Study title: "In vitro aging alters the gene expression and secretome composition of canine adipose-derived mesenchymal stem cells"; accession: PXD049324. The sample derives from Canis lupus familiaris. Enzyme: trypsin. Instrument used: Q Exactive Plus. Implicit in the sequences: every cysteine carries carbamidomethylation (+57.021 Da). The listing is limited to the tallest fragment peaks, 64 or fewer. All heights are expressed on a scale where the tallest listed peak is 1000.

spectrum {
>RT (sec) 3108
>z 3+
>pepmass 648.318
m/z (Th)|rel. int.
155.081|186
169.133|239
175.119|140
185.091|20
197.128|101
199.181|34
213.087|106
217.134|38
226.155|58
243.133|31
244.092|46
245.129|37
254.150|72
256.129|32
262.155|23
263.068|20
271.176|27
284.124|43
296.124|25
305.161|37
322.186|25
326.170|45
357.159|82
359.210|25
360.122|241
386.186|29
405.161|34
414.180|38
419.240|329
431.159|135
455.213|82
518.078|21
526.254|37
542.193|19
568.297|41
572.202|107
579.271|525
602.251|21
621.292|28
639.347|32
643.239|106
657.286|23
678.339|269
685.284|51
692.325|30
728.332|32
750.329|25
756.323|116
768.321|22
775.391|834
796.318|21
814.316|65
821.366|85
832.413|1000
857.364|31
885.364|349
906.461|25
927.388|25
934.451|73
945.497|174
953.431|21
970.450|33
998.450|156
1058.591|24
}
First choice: APDM(+15.99)PDLELLGPVCPFR - 99%
Molecular formula: C86H135N21O26S2; Monoisotopic mass: 1941.9329 Da; Bond coverage: 13 of 16; Protein match: Decorin (DCN, Q29393); Residues: 42-58; Taxon: Canis lupus; Stretches of unproven order: A1-D3, P5-D6
Ions assigned: int GP at 155.081, int PV-28 at 169.133, y1 at 175.119, int PD-28 at 185.091, int PV at 197.128, int PD at 213.087, int PF-28 at 217.134, int LE at 243.133, int PF at 245.129, int GPV at 254.150, a3 at 256.129, int DM(+15.99) at 263.068, b3 at 284.124, y2-17 at 305.161, y2 at 322.186, int PDL at 326.170, int PVC at 357.159, int PDM(+15.99) at 360.122, int CPF at 405.161, int GPVC at 414.180, y3 at 419.240, b4 at 431.159, int PDLE at 455.213, int PDLEL at 568.297, int PDM(+15.99)PD at 572.202, y4 at 579.271, b6 at 643.239, y5 at 678.339, int PDM(+15.99)PDL at 685.284, b7-64 at 692.325, a7 at 728.332, b7 at 756.323, y6 at 775.391, b8-64 at 821.366, y7 at 832.413, b8 at 885.364, b9-64 at 934.451, y8 at 945.497, a9 at 970.450, b9 at 998.450, y9 at 1058.591